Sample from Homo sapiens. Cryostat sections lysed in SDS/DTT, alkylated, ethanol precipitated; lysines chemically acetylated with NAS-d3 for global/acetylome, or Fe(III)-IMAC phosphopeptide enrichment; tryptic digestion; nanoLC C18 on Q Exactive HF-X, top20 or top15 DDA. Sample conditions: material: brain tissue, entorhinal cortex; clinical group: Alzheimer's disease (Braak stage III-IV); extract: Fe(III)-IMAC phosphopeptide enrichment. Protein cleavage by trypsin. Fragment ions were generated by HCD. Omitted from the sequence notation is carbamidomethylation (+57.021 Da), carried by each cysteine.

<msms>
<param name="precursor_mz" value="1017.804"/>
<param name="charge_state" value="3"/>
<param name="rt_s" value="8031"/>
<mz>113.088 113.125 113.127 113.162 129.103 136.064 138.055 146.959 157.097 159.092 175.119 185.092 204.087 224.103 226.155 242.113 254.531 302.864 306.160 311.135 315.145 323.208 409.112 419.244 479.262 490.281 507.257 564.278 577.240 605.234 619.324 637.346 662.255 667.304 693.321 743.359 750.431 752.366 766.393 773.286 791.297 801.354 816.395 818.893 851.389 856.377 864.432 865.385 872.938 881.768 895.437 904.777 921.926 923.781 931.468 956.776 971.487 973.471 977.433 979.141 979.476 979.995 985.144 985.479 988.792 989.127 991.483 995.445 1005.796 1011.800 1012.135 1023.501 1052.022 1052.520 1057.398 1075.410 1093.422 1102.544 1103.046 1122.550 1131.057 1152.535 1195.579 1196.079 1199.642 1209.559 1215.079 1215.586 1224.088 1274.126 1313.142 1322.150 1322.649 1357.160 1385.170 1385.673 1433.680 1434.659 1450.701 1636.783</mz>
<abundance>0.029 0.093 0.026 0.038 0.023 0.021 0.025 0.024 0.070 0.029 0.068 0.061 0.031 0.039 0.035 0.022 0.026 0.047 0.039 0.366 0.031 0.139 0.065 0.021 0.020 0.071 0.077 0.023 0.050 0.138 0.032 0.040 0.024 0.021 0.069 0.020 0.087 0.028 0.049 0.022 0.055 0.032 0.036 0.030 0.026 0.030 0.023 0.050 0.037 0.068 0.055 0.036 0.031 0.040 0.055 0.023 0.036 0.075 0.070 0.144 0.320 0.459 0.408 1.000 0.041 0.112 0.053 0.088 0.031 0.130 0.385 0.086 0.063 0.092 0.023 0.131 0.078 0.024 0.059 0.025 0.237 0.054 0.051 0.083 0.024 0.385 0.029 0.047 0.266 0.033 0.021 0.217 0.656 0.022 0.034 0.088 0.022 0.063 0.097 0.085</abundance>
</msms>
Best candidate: SPGS(ph)PVGEGTGSPPKWQIGEQEFEALMR (0.75) or PSGS(ph)PVGEGTGSPPKWQIGEQEFEALMR (0.20)
Two adjacent residues could be the other way round.
Assigned peaks for the first candidate: y1 (175.12) | y2 (306.16) | y3 (419.24) | y4 (490.28) | y5 (619.32) | y6 (766.39) | y7 (895.44) | y8 (1023.50) | y9 (1152.54) | y10 (1209.56) | y11 (1322.65) | y12 (1450.70) | y13 (1636.78) | y13++ (818.89) | y15++ (931.47) | y16++ (980.00) | y18++ (1052.02) | y19++ (1102.54) | y20++ (1131.06) | y21++ (1195.58) | y22++ (1224.09) | y24++ (1322.15) | y27+++ (988.79) | b2 (185.09) | b3 (242.11) | b4 (409.11) | b6 (605.23) | b7 (662.26) | b8 (791.30) | b12 (1093.42) | b16++ (801.35) | b17++ (865.39) | b18++ (921.93) | y12-NH3 (1433.68) | y16-NH3++ (971.49) | y20-NH3++ (1122.55) | y22-H2O++ (1215.08) | y22-NH3++ (1215.59) | y24-H2O++ (1313.14) | y26-H3PO4++ (1385.17) | b3-H2O (224.10) | b4-H3PO4 (311.14) | b6-H3PO4 (507.26) | b7-H3PO4 (564.28) | b8-H3PO4 (693.32) | b8-H2O (773.29) | b10-H3PO4 (851.39) | b12-H3PO4 (995.45) | b12-H2O (1075.41) | b16-H3PO4++ (752.37) | b17-H3PO4++ (816.40) | b17-H2O++ (856.38) | b18-H3PO4++ (872.94) | a2 (157.10) | a6 (577.24) | precursor-H3PO4+++ (985.14) | precursor-H2O+++ (1011.80) | precursor-NH3+++ (1012.14) | internal PK (226.16) | internal WQ (315.15) | internal PPK (323.21) | internal PPKWQ (637.35) | internal PPKWQI (750.43) | Imm-W (159.09) | precursor-H3PO4+++ isotope (985.48) | y27+++ isotope (989.13) | y18++ isotope (1052.52) | y19++ isotope (1103.05) | y21++ isotope (1196.08) | y26-H3PO4++ isotope (1385.67)